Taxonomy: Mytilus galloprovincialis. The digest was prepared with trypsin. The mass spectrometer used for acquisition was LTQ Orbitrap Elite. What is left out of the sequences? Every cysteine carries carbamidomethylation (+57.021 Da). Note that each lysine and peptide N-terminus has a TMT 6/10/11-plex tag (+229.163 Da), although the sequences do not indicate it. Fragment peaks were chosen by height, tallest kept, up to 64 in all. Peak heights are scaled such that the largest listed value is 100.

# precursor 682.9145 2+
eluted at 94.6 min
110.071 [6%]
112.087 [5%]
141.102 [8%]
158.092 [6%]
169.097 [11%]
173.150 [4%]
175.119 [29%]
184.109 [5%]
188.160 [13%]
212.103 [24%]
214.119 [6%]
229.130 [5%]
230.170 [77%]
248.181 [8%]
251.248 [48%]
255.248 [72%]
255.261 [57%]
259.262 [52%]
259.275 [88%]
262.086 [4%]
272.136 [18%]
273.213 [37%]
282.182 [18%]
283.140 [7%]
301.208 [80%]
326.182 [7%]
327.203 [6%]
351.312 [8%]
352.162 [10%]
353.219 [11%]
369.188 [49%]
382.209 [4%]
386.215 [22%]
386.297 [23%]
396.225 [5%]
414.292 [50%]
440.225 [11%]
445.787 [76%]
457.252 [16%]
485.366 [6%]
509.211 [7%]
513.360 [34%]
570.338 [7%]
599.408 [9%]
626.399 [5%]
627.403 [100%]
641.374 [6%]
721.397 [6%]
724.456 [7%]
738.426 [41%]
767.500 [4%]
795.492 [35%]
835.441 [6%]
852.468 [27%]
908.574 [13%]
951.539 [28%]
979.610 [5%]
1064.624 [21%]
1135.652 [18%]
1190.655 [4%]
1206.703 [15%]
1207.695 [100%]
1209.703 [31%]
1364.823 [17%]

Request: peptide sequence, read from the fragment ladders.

The uncharged mass of the precursor at m/z 682.9145 (2+) is 1363.814 Da.

y series (read from the C-terminus; start 19.018, water plus a proton):
y1 175.119: +156.101 = R
y3 386.215: +211.096 = maybe N + P; order not shown
y4 457.252: +71.037 = A
y5 570.338: +113.086 = L/I
y6 641.374: +71.036 = A
y7 738.426: +97.052 = P
y8 852.468: +114.042 = N
y9 951.539: +99.071 = V
y10 1064.624: +113.085 = L/I
Interval from the last y ion to the full peptide (MH+): 300.20 = A with the terminal +229.16

b ions: N-terminus first, starting mass one proton (1.007):
b1 301.208: +300.201 = A with the terminal +229.16
b2 414.292: +113.084 = L/I
b3 513.360: +99.068 = V
b4 627.403: +114.043 = N
b5 724.456: +97.053 = P
b6 795.492: +71.036 = A
b7 908.574: +113.082 = L/I
b8 979.610: +71.036 = A
The gap from the last b ion to the whole peptide (MH+, less water) is 367.20, which corresponds to a gap (residues unknown)

What the steps support is ALVNPALA<211.096>R; they leave the rest open. L stands for leucine or isoleucine, which have the same mass.

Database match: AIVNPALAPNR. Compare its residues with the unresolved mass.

211.096: PN, 211.096 by calculation
The whole peptide comes to 1363.814 Da, against 1363.814 measured.

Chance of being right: 0.99
Ions assigned:
112.09 → imm(R-17)
141.10 → int(PA-28)
158.09 → y1-17
169.10 → int(PA)
175.12 → y1
184.11 → int(NP-28)
212.10 → int(NP)
214.12 → int(VN)
230.17 → cleaved tag
272.14 → y2-17
273.21 → a1
282.18 → int(PAL)
283.14 → int(NPA)
301.21 → b1
327.20 → int(IVN)
353.22 → int(PALA)
369.19 → y3-17
382.21 → int(VNPA)
386.22 → y3
386.30 → a2
396.23 → int(NPAL)
414.29 → b2
440.23 → y4-17
457.25 → y4
485.37 → a3
513.36 → b3
570.34 → y5
599.41 → a4
627.40 → b4
641.37 → y6
721.40 → y7-17
724.46 → b5
738.43 → y7
767.50 → a6
795.49 → b6
835.44 → y8-17
852.47 → y8
908.57 → b7
951.54 → y9
979.61 → b8
1064.62 → y10
1364.82 → precursor